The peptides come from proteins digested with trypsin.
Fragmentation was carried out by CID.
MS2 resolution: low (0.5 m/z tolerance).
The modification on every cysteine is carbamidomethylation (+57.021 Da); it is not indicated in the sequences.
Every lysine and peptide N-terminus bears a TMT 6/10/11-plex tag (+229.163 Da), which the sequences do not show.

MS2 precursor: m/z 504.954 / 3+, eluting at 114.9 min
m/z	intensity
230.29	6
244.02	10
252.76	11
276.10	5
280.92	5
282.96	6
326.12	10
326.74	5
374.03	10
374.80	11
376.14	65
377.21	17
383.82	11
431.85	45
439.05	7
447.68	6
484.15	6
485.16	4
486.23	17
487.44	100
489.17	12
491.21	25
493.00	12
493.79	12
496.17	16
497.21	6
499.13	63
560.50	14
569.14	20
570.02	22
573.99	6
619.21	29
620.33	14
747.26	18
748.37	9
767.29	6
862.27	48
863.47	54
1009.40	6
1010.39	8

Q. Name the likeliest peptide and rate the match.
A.
- EFIQDFQK 98%

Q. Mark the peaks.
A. 252.76: y2(2+), 326.12: y3(2+), 374.03: b4(2+), 376.14: y1, 377.21: y1 iso1, 383.82: y4(2+), 431.85: b5(2+), 447.68: y5(2+), 486.23: y2-18, 499.13: parent-18(3+), 619.21: b3, 620.33: b3 iso1, 747.26: b4, 748.37: b4 iso1, 862.27: b5, 1009.40: b6